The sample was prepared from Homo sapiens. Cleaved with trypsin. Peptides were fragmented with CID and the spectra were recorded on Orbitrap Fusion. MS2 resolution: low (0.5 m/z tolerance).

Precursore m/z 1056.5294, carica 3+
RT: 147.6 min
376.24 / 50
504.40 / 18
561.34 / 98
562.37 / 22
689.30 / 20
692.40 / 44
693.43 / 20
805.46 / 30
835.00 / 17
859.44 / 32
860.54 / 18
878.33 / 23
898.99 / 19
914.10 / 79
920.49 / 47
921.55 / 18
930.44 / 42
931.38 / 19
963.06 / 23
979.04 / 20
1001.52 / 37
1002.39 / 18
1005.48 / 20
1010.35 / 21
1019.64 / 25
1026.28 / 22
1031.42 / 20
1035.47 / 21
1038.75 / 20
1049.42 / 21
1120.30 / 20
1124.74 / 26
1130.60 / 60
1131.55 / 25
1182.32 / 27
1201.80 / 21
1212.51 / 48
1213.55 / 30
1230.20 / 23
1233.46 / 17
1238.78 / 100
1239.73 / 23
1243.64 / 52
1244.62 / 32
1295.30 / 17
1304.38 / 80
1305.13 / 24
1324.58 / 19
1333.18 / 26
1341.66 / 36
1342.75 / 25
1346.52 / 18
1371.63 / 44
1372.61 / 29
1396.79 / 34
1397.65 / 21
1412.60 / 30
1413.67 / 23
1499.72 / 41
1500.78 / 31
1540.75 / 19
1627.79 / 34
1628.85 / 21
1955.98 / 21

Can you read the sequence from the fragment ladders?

For precursor m/z 1056.5294 and charge 3+: neutral mass 3166.566 Da.

y ladder (C-terminus first), start = water + proton (19.018):
y1 376.24: +357.22 = K(+229.16)
y2 504.40: +128.16 = Q
y3 561.34: +56.94 = G
y4 692.40: +131.06 = M
y5 805.46: +113.06 = L/I
y6 920.49: +115.03 = D
y7 1049.42: +128.93 = E
y8 1212.51: +163.09 = Y
y9 1341.66: +129.15 = E
y10 1412.60: +70.94 = A
y11 1540.75: +128.15 = Q
Remaining mass between the last y ion and MH+: 1626.82 = an unresolved gap

From the N-terminus, the b series, with one proton (1.007) as its origin:
b? 689.30: +688.29 = an unresolved gap
b? 859.44: +170.14 = a gap that fits A + V, or G + L/I (order open)
b? 930.44: +71.00 = A
b? 1001.52: +71.08 = A
b? 1130.60: +129.08 = E
b? 1243.64: +113.04 = L/I
b? 1371.63: +127.99 = Q
b? 1499.72: +128.09 = Q
b? 1627.79: +128.07 = Q
b? 1955.98: +328.19 = an unresolved gap

Result: <688.29><170.14>AAELQQQQAEYEDLMGQK(tmt), incomplete where a mass is shown. Read L as L or I.

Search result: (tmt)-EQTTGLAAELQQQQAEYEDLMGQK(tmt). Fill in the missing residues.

The gap of 688.29 is (tmt)-EQTT, calculated 688.359.
The gap of 170.14 is GL, calculated 170.106.
The whole peptide comes to 3166.586 Da, against 3166.566 measured.

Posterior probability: 0.90
Marked peaks:
376.24,y1
504.40,y2
561.34,y3
562.37,y3 isotope
689.30,b4
692.40,y4
693.43,y4 isotope
805.46,y5
835.00,y12++
859.44,b6
860.54,b6 isotope
878.33,b14++
898.99,y13++
914.10,b15++
920.49,y6
921.55,y6 isotope
930.44,b7
931.38,b7 isotope
963.06,y14++
1001.52,b8
1002.39,b8 isotope
1019.64,y15++
1031.42,y7-H2O
1049.42,y7
1124.74,b18++
1130.60,b9
1131.55,b9 isotope
1182.32,b19++
1212.51,y8
1213.55,y8 isotope
1238.78,b20++
1243.64,b10
1244.62,b10 isotope
1295.30,b21-H2O++
1304.38,b21++
1324.58,y9-NH3
1341.66,y9
1342.75,y9 isotope
1371.63,b11
1372.61,b11 isotope
1396.79,b23++
1412.60,y10
1413.67,y10 isotope
1499.72,b12
1500.78,b12 isotope
1540.75,y11
1627.79,b13
1628.85,b13 isotope
1955.98,b16